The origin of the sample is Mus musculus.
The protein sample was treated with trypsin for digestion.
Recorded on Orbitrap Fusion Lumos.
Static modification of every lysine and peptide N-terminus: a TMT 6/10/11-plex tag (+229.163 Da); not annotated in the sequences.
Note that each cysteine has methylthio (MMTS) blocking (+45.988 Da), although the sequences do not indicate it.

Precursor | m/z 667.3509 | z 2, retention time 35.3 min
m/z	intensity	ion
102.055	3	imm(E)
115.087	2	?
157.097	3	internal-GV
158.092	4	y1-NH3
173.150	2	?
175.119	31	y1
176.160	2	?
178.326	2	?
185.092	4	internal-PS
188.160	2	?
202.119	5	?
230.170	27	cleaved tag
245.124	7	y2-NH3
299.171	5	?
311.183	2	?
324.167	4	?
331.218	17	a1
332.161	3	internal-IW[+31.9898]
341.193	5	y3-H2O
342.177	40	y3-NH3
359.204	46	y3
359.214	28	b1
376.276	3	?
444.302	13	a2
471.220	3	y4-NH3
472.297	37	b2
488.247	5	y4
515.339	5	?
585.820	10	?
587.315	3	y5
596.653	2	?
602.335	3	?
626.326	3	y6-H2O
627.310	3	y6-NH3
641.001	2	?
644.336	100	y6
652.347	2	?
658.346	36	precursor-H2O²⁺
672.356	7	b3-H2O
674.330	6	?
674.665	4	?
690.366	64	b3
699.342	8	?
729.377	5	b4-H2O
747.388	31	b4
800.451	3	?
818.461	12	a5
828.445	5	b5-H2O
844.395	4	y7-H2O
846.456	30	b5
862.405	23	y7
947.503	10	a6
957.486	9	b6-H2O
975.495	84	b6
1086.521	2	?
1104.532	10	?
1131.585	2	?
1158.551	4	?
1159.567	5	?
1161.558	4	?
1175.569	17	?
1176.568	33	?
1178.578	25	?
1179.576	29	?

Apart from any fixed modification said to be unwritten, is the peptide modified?
Yes. Reportable: dioxidation on W3.

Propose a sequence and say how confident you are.
EIW[+31.9898]GVEPSR [good]

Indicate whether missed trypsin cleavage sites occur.
It has none.

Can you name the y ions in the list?
y1, y3, y4, y5, y6 and y7.